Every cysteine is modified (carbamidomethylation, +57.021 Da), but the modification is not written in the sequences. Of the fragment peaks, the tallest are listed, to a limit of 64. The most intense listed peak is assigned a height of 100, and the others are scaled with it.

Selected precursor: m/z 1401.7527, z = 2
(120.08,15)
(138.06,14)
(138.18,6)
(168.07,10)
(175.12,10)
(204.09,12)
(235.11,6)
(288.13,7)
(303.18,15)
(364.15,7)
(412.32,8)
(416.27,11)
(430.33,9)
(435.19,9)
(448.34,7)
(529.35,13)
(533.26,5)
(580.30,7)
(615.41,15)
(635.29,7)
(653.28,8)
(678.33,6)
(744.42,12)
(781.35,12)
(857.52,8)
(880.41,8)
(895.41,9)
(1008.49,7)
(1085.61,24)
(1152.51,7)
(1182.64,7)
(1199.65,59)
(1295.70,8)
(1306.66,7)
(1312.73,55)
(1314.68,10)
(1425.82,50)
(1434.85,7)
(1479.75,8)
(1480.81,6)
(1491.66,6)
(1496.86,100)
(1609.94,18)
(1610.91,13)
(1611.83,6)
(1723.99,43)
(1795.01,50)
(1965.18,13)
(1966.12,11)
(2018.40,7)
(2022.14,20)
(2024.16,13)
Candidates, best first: {"AFSFEAQGGLANIAILNNNLNTLIQR": 0.99}
PTMs: none | Error: +3.0 ppm | Observed mass: 2801.491 Da | Cleavage: one end was not made by the enzyme
Interpreted peaks: 1496.86: y13; 1199.65: y10; 1312.73: y11; 1425.82: y12; 1795.01: y16; 1723.99: y15; 1085.61: y9; 2022.14: y19; 1609.94: y14; 303.18: y2; 120.08: Imm-F; 529.35: y4; 744.42: y6; 781.35: b7; 416.27: y3; 175.12: y1; 435.19: int. SFEA; 895.41: b9; 653.28: b6; 857.52: y7; 1295.70: y11-NH3; 364.15: int. SFE; 1306.66: b13; 288.13: b3-H2O; 1182.64: y10-NH3; 1008.49: b10; 635.29: b6-H2O; 235.11: int. FS

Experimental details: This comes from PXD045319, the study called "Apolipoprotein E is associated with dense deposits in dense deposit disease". Organism: Homo sapiens. Recorded for this sample: material: laser-microdissected glomeruli (FFPE kidney biopsy). The digesting enzyme was trypsin.